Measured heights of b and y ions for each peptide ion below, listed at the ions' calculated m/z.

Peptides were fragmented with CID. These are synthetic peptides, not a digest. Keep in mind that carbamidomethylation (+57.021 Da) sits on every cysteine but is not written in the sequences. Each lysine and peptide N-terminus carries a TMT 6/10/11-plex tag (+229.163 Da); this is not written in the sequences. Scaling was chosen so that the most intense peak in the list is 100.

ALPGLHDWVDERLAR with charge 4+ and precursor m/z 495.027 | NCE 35
175.119	2	y(1)
246.156	1	y(2)
258.174	7	y(4)^2+
301.207	1	b(1)
322.696	73	y(5)^2+
359.240	3	y(3)
409.758	4	b(6)^2+
414.291	4	b(2)
429.743	2	y(7)^2+
432.886	6	y(10)^3+
467.271	11	b(7)^2+
470.581	2	y(11)^3+
489.588	1	y(12)^3+
521.939	2	y(13)^3+
522.783	7	y(8)^2+
559.634	2	y(14)^3+
560.311	7	b(8)^2+
568.366	4	b(4)
577.984	1	b(13)^3+
580.296	11	y(9)^2+
601.663	2	b(14)^3+
609.845	5	b(9)^2+
648.826	5	y(10)^2+
667.359	100	b(10)^2+
681.450	7	b(5)
731.880	1	b(11)^2+

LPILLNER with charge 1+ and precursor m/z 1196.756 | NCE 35
343.254	6	b(1)
418.204	2	y(3)
440.307	5	b(2)
531.289	3	y(4)
553.391	23	b(3)
644.373	3	y(5)
666.475	41	b(4)
757.457	2	y(6)
779.559	39	b(5)
854.509	20	y(7)
893.602	33	b(6)
1022.645	100	b(7)

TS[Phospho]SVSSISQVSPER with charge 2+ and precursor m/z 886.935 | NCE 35
304.162	15	y(2)
331.218	21	b(1)
401.214	34	y(3)
458.248	8	y(8)^2+
488.246	62	y(4)
498.216	11	b(2)
501.764	5	y(9)^2+
545.280	10	y(10)^2+
585.248	9	b(3)
587.315	24	y(5)
594.815	2	y(11)^2+
638.331	6	y(12)^2+
684.317	26	b(4)
715.373	34	y(6)
721.830	23	y(13)^2+
771.349	18	b(5)
802.405	100	y(7)
858.381	72	b(6)
915.489	16	y(8)
971.465	4	b(7)
1002.521	37	y(9)
1058.497	18	b(8)
1089.553	66	y(10)
1186.555	13	b(9)
1188.622	39	y(11)
1275.654	97	y(12)
1285.624	45	b(10)
1372.656	7	b(11)
1442.652	3	y(13)
1469.709	10	b(12)
1598.751	26	b(13)